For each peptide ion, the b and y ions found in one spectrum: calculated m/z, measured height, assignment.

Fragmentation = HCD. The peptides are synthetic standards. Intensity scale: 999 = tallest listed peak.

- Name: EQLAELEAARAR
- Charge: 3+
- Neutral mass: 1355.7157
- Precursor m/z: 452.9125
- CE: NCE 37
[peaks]
  175.119,180 y1
  237.151,10 y4++
  246.156,70 y2
  258.108,100 b2
  272.669,280 y5++
  337.191,110 y6++
  393.733,619 y7++
  402.257,20 y3
  458.254,490 y8++
  473.294,40 y4
  493.773,999 y9++
  544.331,90 y5
  550.315,529 y10++
  614.344,30 y11++
  673.374,90 y6
  786.458,50 y7
  915.501,20 y8
  986.538,10 y9
//

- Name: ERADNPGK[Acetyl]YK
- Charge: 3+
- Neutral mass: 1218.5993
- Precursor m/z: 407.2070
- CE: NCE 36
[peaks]
  147.113,220 y1
  286.151,170 b2
  310.176,559 y2
  317.682,430 y5++
  357.188,60 b3
  472.215,999 b4
  480.282,310 y3
  537.303,929 y4
  586.258,669 b5
  634.356,350 y5
  740.332,30 b7
//

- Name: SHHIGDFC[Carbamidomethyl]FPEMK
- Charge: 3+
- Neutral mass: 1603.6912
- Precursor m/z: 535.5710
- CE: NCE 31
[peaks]
  147.113,200 y1
  225.098,100 b2
  238.124,10 b4++
  252.628,100 y4++
  266.635,50 b5++
  278.153,430 y2
  324.148,360 b6++
  326.162,60 y5++
  362.157,250 b3
  397.683,150 b7++
  407.196,80 y3
  475.241,140 b4
  477.698,210 b8++
  479.712,40 y7++
  504.249,999 y4
  532.263,70 b5
  551.232,20 b9++
  647.290,400 b6
  651.317,539 y5
  794.358,300 b7
  811.348,310 y6
  954.389,140 b8
  958.416,60 y7
  1073.443,50 y8
  1101.457,50 b9
  1130.464,20 y9
//

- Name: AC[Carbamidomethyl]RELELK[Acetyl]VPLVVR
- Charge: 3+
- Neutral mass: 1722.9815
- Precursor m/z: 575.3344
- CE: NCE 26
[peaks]
  175.119,10 y1
  292.200,300 y5++
  341.734,30 y6++
  373.256,50 y3
  380.176,10 b6++
  426.787,10 y7++
  436.718,10 b7++
  483.329,20 y8++
  486.340,40 y4
  517.219,10 b4
  521.771,280 b8++
  571.305,50 b9++
  583.393,999 y5
  630.303,30 b5
  682.461,210 y6
  759.345,100 b6
  852.567,60 y7
  872.429,70 b7
  965.651,10 y8
  1042.535,170 b8
  1141.603,110 b9
//

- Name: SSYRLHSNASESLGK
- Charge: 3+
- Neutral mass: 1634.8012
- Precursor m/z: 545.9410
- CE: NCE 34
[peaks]
  147.113,829 y1
  159.113,20 y3++
  175.071,140 b2
  204.134,999 y2
  317.218,210 y3
  372.693,450 b6++
  404.250,360 y4
  416.209,320 b7++
  473.230,559 b8++
  494.236,330 b4
  508.749,559 b9++
  515.252,90 y10++
  533.293,190 y5
  552.265,300 b10++
  607.320,300 b5
  616.786,340 b11++
  620.325,480 y6
  660.302,569 b12++
  691.362,390 y7
  716.844,40 b13++
  731.376,260 y13++
  744.379,559 b6
  774.892,90 y14++
  805.405,290 y8
  831.411,100 b7
  892.437,290 y9
  945.454,60 b8
  1016.491,60 b9
//

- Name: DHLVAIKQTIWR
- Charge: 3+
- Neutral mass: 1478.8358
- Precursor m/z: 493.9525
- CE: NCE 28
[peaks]
  175.119,135 y1
  253.093,999 b2
  352.198,77 y5++
  361.198,250 y2
  366.177,480 b3
  416.245,288 y6++
  453.264,115 b8++
  465.246,269 b4
  472.787,77 y7++
  474.282,269 y3
  503.788,38 b9++
  508.306,250 y8++
  536.283,768 b5
  557.840,500 y9++
  575.330,903 y4
  614.382,768 y10++
  649.367,442 b6
  703.389,960 y5
  777.462,77 b7
  831.484,230 y6
  944.568,38 y7
  1015.605,58 y8
//

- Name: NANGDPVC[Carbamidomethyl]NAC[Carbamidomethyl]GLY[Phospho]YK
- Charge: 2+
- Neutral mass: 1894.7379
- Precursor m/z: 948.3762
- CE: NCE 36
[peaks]
  147.113,589 y1
  186.087,699 b2
  310.176,290 y2
  357.152,270 b4
  553.206,969 y3
  712.791,230 y11++
  723.311,999 y5
  883.342,180 y6
  954.379,190 y7
  1068.422,170 y8
//

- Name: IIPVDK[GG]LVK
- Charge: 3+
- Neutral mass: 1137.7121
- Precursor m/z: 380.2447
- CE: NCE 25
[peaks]
  147.113,130 y1
  227.175,180 b2
  246.181,70 y2
  359.265,20 y3
  456.779,999 y7++
  513.321,30 y8++
  601.403,50 y4
  716.430,310 y5
  815.499,160 y6
//

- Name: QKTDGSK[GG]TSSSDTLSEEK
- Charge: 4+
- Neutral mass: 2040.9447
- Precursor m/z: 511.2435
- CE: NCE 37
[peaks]
  147.113,160 y1
  246.619,20 y4++
  257.161,20 b2
  276.155,320 y2
  303.161,20 y5++
  358.208,20 b3
  405.198,70 y3
  454.714,10 y8++
  473.235,40 b4
  492.230,999 y4
  530.257,40 b5
  541.746,20 y10++
  605.314,340 y5
  617.289,90 b6
  668.802,20 b12++
  706.362,150 y6
  785.366,20 y14++
  821.389,90 y7
  908.421,40 y8
  995.453,30 y9
  1047.506,20 b9
//